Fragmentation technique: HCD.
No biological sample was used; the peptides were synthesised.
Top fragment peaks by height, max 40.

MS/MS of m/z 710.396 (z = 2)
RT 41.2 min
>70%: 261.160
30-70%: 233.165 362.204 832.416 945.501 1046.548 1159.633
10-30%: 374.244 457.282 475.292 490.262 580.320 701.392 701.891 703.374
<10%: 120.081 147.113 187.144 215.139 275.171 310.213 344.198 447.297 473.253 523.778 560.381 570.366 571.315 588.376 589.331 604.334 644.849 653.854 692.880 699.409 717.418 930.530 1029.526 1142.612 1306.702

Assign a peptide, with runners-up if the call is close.
IFLTLENVQSQK
Match confidence: firm, 99%

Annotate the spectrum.
120.081 F immonium
147.113 y(1)
187.144 int. LT-CO
215.139 int. LT
233.165 a(2)
261.160 b(2)
275.171 y(2)
362.204 y(3)
374.244 b(3)
447.297 a(4)
457.282 b(4)-H2O
473.253 y(8)²⁺
475.292 b(4)
490.262 y(4)
523.778 y(9)²⁺
560.381 a(5)
570.366 b(5)-H2O
571.315 y(5)-H2O
580.320 y(10)²⁺
588.376 b(5)
589.331 y(5)
644.849 y(11)-H2O²⁺
653.854 y(11)²⁺
699.409 b(6)-H2O
701.392 precursor-H2O²⁺
701.891 precursor-H2O²⁺ M+1
703.374 y(6)
717.418 b(6)
832.416 y(7)
930.530 b(8)
945.501 y(8)
1029.526 y(9)-NH3
1046.548 y(9)
1142.612 y(10)-NH3
1159.633 y(10)
1306.702 y(11)

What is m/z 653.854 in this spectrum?
m/z 653.854 is identified as y(11)²⁺, representing the last 11 residues (FLTLENVQSQK), charge 2+.

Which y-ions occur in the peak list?
y1, y2, y3, y4, y5, y6, y7, y8, y9, y10 and y11.